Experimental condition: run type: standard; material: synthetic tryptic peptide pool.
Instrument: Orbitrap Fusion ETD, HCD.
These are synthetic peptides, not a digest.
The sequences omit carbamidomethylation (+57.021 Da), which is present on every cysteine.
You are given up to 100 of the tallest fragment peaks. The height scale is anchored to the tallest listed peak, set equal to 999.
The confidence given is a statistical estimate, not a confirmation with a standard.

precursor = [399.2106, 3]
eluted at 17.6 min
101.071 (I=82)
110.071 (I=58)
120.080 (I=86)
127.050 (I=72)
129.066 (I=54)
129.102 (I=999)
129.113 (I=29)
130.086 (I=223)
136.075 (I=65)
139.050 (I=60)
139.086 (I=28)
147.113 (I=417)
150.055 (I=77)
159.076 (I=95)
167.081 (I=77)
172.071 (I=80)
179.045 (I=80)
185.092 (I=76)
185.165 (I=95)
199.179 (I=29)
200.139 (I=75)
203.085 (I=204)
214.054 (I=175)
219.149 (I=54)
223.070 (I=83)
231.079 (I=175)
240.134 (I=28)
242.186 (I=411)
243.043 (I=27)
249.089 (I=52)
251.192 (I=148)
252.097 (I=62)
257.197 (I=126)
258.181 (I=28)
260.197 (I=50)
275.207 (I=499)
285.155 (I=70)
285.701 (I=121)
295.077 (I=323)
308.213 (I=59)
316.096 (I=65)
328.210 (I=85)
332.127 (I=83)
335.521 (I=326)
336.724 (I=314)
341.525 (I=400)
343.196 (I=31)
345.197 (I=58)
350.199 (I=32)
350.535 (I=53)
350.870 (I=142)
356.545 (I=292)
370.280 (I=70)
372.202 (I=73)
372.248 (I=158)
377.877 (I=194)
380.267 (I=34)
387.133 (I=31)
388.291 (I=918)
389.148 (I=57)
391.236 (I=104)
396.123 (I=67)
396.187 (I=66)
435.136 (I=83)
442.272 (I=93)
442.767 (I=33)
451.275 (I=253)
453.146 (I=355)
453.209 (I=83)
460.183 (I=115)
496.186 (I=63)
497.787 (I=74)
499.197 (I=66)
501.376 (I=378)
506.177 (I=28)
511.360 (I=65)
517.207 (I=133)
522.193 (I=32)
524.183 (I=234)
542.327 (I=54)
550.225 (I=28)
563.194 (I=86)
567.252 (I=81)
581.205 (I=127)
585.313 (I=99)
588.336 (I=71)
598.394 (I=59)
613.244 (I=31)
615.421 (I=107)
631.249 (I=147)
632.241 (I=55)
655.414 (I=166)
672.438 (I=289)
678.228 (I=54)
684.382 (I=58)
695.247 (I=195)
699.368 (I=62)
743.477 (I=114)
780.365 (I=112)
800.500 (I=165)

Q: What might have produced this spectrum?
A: M[+15.9949]M[+15.9949]TGAGNILKK [confident]

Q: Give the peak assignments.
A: 101.07 (GA-CO internal), 129.07 (GA internal), 129.10 (y1-H2O), 130.09 (y1-NH3), 147.11 (y1), 159.08 (TG internal), 172.07 (GN internal), 231.08 (b2-CH4SO), 242.19 (LK internal), 249.09 (M[+15.9949]T internal), 251.19 (y4++), 257.20 (y2-H2O), 258.18 (y2-NH3), 275.21 (y2), 285.16 (GNI internal), 295.08 (b2), 308.21 (y5++), 328.21 (y6-NH3++), 332.13 (b3-CH4SO), 336.72 (y6++), 350.20 (y10+++), 370.28 (y3-H2O), 377.88 (parent-CH4SO+++), 388.29 (y3), 389.15 (b4-CH4SO), 396.12 (b3), 435.14 (b4-H2O), 442.27 (y9-H2O++), 442.77 (y9-NH3++), 451.28 (y9++), 453.15 (b4), 460.18 (b5-CH4SO), 496.19 (a5), 501.38 (y4), 506.18 (b5-H2O), 517.21 (b6-CH4SO), 524.18 (b5), 563.19 (b6-H2O), 581.21 (b6), 598.39 (y5-NH3), 615.42 (y5), 631.25 (b7-CH4SO), 632.24 (b7-CH4SO isotope), 655.41 (y6-NH3), 672.44 (y6), 678.23 (b7-NH3), 695.25 (b7), 743.48 (y7), 800.50 (y8)